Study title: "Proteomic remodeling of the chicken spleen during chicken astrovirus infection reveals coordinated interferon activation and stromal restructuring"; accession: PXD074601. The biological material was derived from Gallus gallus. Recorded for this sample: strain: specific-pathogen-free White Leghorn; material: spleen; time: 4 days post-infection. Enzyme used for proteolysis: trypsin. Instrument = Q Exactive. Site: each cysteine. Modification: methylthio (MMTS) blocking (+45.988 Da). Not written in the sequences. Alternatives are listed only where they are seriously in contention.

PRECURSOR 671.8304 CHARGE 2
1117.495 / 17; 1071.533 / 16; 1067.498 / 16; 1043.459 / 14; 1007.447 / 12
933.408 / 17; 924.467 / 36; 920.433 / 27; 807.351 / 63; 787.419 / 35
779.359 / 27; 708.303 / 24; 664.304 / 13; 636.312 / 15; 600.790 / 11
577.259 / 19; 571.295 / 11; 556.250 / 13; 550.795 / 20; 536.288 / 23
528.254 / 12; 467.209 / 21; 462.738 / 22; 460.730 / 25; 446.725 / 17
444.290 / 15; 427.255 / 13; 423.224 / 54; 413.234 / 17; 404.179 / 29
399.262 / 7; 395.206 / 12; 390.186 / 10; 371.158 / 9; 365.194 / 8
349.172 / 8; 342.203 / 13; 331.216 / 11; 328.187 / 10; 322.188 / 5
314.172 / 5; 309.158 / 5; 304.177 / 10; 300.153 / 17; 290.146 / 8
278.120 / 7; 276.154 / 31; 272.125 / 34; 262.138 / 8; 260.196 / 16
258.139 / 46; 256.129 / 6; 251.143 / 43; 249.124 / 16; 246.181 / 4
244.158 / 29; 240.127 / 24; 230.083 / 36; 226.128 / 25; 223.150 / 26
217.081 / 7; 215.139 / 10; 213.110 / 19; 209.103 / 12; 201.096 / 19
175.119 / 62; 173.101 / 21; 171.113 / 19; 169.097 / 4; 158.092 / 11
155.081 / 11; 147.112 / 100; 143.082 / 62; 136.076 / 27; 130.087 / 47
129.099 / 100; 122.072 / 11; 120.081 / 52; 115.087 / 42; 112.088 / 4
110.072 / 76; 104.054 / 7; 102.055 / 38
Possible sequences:
1. AAEFHNHIFEK, probability 0.99
Modified residues: none; Elemental formula: C62H87N17O17; Explained intensity: 47%; Protein: 14 kDa phosphohistidine phosphatase (PHPT1L, A0A3Q3AHU9); Protein positions: 39-49; Neutral mass: 1341.646 Da; Residues whose order the peaks leave open: N6-H7
Fragment ions: 102.06: imm. E, 110.07: imm. H, 115.09: a2, 120.08: imm. F, 130.09: y1-NH3, 143.08: b2, 147.11: y1, 272.13: b3, 276.15: y2, 328.19: y5-H2O 2+, 365.19: internal NHI, 404.18: b7 2+, 423.22: y3, 460.73: b8 2+, 462.74: y7 2+, 528.25: a5, 556.25: b5, 600.79: y9 2+, 636.31: y10 2+, 779.36: a7, 787.42: y6, 807.35: b7, 920.43: b8, 924.47: y7, 1067.50: b9, 1071.53: y8